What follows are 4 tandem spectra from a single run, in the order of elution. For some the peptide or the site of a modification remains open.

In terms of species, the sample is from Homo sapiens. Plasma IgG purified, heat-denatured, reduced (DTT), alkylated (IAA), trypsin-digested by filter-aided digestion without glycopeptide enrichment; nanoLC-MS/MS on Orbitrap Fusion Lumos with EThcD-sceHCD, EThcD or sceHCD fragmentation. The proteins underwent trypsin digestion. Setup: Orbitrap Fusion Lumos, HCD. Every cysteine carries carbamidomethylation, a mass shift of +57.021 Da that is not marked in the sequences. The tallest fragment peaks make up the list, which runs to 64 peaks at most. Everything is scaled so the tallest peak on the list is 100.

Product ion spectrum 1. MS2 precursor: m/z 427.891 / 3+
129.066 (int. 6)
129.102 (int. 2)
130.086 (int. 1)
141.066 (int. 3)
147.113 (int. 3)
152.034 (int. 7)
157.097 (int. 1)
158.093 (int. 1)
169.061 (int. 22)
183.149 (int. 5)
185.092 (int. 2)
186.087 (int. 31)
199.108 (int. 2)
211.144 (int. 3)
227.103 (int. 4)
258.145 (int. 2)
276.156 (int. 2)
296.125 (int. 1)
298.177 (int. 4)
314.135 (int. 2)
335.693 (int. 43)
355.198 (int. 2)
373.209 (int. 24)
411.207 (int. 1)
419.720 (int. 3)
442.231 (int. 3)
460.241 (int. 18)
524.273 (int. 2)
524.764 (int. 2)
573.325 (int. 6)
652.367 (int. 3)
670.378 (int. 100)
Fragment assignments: 147.113: y(1); 524.764: b(9)²⁺; 129.102: y(1)-H2O; 130.086: y(1)-NH3
Leading candidate: GRFTISRDN[Deamidated]SK
Confidence: less likely, 30%
Neutral mass: 1280.651 Da

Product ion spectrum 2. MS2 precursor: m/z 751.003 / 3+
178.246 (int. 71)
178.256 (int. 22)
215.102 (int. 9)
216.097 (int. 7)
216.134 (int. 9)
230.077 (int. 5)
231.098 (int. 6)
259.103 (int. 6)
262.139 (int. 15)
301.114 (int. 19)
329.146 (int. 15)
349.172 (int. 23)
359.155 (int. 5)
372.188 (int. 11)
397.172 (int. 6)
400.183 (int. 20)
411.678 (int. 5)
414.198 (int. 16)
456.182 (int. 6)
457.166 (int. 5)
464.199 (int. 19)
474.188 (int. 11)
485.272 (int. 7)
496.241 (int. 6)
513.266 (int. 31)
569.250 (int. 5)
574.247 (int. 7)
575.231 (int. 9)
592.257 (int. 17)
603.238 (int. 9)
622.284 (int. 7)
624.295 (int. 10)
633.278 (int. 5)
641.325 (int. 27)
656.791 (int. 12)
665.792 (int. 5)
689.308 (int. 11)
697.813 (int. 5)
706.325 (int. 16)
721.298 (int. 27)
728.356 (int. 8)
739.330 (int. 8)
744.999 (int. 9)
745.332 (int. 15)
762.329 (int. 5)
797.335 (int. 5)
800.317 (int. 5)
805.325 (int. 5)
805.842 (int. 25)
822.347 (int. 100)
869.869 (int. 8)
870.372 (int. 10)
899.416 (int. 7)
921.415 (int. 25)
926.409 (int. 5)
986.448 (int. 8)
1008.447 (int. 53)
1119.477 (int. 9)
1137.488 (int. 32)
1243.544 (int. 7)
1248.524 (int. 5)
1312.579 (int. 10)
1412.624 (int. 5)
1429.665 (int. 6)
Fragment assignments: 262.139: y(2); 349.172: y(3); 464.199: y(4); 592.257: y(5); 721.298: y(6); 822.347: y(7); 411.678: y(7)²⁺; 921.415: y(8); 1008.447: y(9); 1137.488: y(10); 569.250: y(10)²⁺; 633.278: y(11)²⁺; 762.329: y(14)²⁺; 805.842: y(15)²⁺; 869.869: y(16)²⁺; 926.409: y(17)²⁺; 215.102: b(2); 329.146: b(3); 400.183: b(4); 513.266: b(5); 641.325: b(6); 728.356: b(7); 899.416: b(9); 986.448: b(10); 1243.544: b(12); 1429.665: b(14); 574.247: y(5)-H2O; 575.231: y(5)-NH3; 805.325: y(7)-NH3; 1119.477: y(10)-H2O; 1248.524: y(11)-NH3; 797.335: y(15)-NH3²⁺; 496.241: b(5)-NH3; 624.295: b(6)-NH3; 1312.579: b(13)-H2O; 1412.624: b(14)-NH3; 372.188: a(4); 485.272: a(5); 744.999: prec-H2O³⁺; 745.332: prec-NH3³⁺; 216.097: internal-QS; 216.134: internal-SK; 230.077: internal-DN; 231.098: internal-TE; 259.103: internal-SGN; 301.114: internal-DNA; 359.155: internal-TEQ; 414.198: internal-DNAL; 870.372: y(16)²⁺ 13C
Leading candidate: VDNALQSGNSQESVTEQDSKD
Confidence: almost certain, 99%
Modifications: none; Calculated mass: 2249.9884 Da; Neutral mass: 2249.987 Da

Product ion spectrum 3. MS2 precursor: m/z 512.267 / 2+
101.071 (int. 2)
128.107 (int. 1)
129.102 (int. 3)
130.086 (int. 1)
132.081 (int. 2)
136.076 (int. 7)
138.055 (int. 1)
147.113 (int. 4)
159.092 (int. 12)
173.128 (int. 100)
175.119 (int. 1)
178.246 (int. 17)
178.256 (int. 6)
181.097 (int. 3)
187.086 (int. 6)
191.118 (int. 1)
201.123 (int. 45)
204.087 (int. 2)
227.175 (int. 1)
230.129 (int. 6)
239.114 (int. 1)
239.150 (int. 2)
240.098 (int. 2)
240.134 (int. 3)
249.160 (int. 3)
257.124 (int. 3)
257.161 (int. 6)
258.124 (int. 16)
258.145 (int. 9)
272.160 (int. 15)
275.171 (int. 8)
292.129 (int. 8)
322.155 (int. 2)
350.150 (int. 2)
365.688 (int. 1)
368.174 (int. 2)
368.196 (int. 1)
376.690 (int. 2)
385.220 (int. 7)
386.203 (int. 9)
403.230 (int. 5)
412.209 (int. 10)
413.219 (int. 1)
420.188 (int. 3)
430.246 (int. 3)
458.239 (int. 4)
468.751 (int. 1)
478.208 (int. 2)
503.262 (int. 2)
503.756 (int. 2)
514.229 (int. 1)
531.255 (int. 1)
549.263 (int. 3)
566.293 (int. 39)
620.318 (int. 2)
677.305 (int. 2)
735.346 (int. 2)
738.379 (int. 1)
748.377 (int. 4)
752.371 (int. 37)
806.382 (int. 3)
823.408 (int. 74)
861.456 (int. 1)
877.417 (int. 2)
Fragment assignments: 147.113: y(1); 275.171: y(2); 403.230: y(3); 258.145: b(2); 129.102: y(1)-H2O; 130.086: y(1)-NH3; 257.161: y(2)-H2O; 385.220: y(3)-H2O; 386.203: y(3)-NH3; 877.417: y(7)-NH3; 240.134: b(2)-H2O; 101.071: immonium Q
Leading candidate: KEKM[Oxidation]SQQK selected as M+1
Confidence: about even, 45%
Neutral mass: 1022.519 Da (M+1 peak)

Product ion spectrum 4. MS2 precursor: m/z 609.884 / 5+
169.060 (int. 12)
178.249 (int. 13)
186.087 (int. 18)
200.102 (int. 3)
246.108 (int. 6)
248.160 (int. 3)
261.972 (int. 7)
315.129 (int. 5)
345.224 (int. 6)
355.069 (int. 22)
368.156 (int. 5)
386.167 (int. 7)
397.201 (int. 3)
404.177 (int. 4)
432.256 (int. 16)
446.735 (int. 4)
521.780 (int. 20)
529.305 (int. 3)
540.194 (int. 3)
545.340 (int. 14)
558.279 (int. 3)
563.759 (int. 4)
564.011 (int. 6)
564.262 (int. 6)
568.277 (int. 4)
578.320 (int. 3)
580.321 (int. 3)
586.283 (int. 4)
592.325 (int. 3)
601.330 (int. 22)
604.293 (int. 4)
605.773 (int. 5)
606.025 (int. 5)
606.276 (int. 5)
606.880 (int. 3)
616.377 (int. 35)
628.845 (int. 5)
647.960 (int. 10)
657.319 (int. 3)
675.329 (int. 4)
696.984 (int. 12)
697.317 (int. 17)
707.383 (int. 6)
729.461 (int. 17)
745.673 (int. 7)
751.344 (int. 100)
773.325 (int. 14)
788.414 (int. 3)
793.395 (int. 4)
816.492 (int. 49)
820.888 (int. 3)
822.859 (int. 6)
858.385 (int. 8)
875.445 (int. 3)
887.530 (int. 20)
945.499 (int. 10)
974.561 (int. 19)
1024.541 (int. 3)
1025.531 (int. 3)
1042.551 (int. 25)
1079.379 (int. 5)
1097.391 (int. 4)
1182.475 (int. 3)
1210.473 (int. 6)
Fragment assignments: 647.960: y(16)³⁺; 696.984: y(17)³⁺; 558.279: b(4); 858.385: b(7); 606.276: prec-H2O⁵⁺; 697.317: y(17)³⁺ 13C
Leading candidate: SRWQQGN[Deamidated]VFSCSVMHEALHNHYTQK
Confidence: less likely, 25%
Competing matches: SRWQQ[Deamidated]GNVFSCSVMHEALHNHYTQK (less likely, 10%)
Neutral mass: 3044.384 Da